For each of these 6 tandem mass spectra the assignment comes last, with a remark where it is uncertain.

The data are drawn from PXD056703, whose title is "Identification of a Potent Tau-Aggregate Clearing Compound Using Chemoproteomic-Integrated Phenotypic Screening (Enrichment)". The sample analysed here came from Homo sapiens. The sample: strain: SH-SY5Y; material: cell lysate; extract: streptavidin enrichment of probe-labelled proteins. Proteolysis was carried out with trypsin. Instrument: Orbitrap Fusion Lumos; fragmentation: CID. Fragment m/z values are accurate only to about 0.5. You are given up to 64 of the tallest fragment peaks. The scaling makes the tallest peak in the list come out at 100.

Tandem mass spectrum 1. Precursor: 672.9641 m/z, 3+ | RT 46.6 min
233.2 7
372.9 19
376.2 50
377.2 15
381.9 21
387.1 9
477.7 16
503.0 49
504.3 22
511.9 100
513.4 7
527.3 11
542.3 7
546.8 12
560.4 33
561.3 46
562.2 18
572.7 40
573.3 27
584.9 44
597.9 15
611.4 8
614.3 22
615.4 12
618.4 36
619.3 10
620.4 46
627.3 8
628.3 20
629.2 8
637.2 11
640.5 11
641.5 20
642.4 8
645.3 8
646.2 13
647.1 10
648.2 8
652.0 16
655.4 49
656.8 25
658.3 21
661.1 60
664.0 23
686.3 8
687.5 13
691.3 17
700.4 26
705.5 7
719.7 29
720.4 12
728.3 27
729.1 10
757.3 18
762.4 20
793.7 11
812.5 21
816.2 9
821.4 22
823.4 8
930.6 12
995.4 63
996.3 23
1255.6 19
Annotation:
m/z 376.2: y1
m/z 504.3: y2
m/z 561.3: y3
m/z 618.4: y4
m/z 705.5: y5
m/z 762.4: y6
m/z 381.9: y6^2
m/z 511.9: y8^2
m/z 597.9: y10^2
m/z 728.3: y12^2
m/z 823.4: b9
m/z 995.4: b11
m/z 546.8: b12^2
m/z 1255.6: b13
m/z 628.3: b13^2
m/z 656.8: b14^2
m/z 700.4: b15^2
m/z 729.1: b16^2
m/z 757.3: b17^2
m/z 821.4: b18^2
m/z 687.5: y5-18
m/z 560.4: y9-18^2
m/z 658.3: b8-18
m/z 691.3: b15-18^2
m/z 377.2: y1 iso1
m/z 619.3: y4 iso1
m/z 996.3: b11 iso1
Sequence: MGGGGAMNM[Oxidation]GDPYGSGGQK[TMT6plex], high; alternatively MGGGGAM[Oxidation]NMGDPYGSGGQK[TMT6plex], very low
These differ only in where the modification sits.

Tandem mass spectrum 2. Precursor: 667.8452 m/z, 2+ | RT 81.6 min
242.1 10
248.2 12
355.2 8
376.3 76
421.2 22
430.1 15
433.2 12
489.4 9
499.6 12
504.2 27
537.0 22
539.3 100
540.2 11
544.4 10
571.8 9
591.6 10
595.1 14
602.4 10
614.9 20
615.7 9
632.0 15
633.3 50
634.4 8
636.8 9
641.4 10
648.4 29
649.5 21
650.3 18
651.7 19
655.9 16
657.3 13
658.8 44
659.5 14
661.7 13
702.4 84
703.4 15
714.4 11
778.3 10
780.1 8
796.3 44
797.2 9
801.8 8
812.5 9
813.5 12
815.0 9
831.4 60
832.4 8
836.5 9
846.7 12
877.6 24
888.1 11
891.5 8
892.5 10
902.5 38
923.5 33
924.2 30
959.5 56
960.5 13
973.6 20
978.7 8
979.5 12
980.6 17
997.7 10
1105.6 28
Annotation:
m/z 376.3: y1
m/z 539.3: y2
m/z 702.4: y3
m/z 831.4: y4
m/z 902.5: y5
m/z 973.6: y6
m/z 537.0: y7^2
m/z 433.2: b4
m/z 504.2: b5
m/z 633.3: b6
m/z 796.3: b7
m/z 959.5: b8
m/z 778.3: b7-18
m/z 658.8: parent-18^2
m/z 540.2: y2 iso1
m/z 634.4: b6 iso1
m/z 703.4: y3 iso1
m/z 797.2: b7 iso1
m/z 832.4: y4 iso1
m/z 960.5: b8 iso1
Sequence: FDVAAEYYK[TMT6plex], very high

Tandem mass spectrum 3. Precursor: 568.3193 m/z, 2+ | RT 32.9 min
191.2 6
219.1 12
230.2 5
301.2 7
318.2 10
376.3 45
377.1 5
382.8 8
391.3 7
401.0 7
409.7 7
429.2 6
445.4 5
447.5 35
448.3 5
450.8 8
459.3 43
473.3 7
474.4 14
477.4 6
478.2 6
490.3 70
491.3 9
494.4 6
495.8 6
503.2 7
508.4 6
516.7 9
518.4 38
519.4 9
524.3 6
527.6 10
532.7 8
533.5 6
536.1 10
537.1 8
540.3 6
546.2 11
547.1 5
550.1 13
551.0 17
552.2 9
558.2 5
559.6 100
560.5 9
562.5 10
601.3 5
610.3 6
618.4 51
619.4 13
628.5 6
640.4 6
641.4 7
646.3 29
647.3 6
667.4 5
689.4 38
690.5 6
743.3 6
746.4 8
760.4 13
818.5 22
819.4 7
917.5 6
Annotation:
m/z 376.3: y1
m/z 490.3: y2
m/z 618.4: y3
m/z 689.4: y4
m/z 818.5: y5
m/z 409.7: y5^2
m/z 917.5: y6
m/z 459.3: y6^2
m/z 219.1: b2
m/z 318.2: b3
m/z 518.4: b5
m/z 646.3: b6
m/z 760.4: b7
m/z 473.3: y2-17
m/z 601.3: y3-17
m/z 429.2: b4-18
m/z 743.3: b7-17
m/z 191.2: a2
m/z 559.6: parent-18^2
m/z 377.1: y1 iso1
m/z 491.3: y2 iso1
m/z 519.4: b5 iso1
m/z 619.4: y3 iso1
m/z 647.3: b6 iso1
m/z 690.5: y4 iso1
m/z 819.4: y5 iso1
Sequence: AFVEAQNK[TMT6plex], very high

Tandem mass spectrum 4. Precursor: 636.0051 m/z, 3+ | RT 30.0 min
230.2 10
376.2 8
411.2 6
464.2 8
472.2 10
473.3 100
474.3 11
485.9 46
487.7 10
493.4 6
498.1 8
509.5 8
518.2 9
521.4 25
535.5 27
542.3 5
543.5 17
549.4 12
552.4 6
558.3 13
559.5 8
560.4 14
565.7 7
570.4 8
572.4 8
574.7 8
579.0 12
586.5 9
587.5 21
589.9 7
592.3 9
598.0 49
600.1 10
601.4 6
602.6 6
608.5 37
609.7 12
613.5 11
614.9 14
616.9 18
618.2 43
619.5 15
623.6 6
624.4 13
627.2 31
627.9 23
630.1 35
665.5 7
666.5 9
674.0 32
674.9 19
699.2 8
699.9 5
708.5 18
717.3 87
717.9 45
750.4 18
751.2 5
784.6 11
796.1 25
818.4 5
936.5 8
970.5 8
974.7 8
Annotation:
m/z 376.2: y1
m/z 473.3: y2
m/z 560.4: y3
m/z 936.5: y6
m/z 518.2: y7^2
m/z 558.3: b3
m/z 970.5: b7
m/z 485.9: b7^2
m/z 543.5: b8^2
m/z 616.9: b9^2
m/z 674.0: b10^2
m/z 717.3: b11^2
m/z 542.3: y3-18
m/z 708.5: b11-18^2
m/z 630.1: parent-18^3
m/z 474.3: y2 iso1
Sequence: K[TMT6plex]AEPSEVDM[Oxidation]NSPK[TMT6plex], moderate; alternatively [TMT6plex]-KAEPSEVDM[Oxidation]NSPK[TMT6plex], very low
These differ only in where the modification sits.

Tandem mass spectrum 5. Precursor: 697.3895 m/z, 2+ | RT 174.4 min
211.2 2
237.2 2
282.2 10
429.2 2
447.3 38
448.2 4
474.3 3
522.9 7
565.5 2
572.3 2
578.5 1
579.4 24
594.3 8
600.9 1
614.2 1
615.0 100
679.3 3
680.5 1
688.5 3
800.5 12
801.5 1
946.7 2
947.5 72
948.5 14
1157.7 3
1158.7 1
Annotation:
m/z 237.2: y2
m/z 447.3: y4
m/z 594.3: y5
m/z 800.5: b5
m/z 947.5: b6
m/z 1157.7: b8
m/z 429.2: y4-18
m/z 688.5: parent-18^2
m/z 448.2: y4 iso1
m/z 801.5: b5 iso1
m/z 948.5: b6 iso1
m/z 1158.7: b8 iso1
Sequence: [TMT6plex]-AAEWLFPLAF, high

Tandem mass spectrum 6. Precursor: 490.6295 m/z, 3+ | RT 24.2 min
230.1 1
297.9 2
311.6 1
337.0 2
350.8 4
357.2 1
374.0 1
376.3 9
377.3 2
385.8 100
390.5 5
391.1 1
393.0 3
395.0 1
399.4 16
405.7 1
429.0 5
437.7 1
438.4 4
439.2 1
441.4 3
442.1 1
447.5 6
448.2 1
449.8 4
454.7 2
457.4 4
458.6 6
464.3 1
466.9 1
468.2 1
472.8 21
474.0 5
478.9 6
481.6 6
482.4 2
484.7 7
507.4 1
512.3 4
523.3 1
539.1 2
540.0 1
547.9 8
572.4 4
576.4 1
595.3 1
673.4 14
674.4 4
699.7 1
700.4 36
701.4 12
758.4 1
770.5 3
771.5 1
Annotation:
m/z 376.3: y1
m/z 673.4: y4
m/z 770.5: y5
m/z 385.8: y5^2
m/z 449.8: y6^2
m/z 457.4: b2
m/z 572.4: b3
m/z 700.4: b4
m/z 350.8: b4^2
m/z 399.4: b5^2
m/z 512.3: b7^2
m/z 377.3: y1 iso1
m/z 674.4: y4 iso1
m/z 701.4: b4 iso1
m/z 771.5: y5 iso1
Sequence: K[TMT6plex]VDQPPEAK[TMT6plex], high; alternatively [TMT6plex]-KVDQPPEAK[TMT6plex], very low
These differ only in where the modification sits.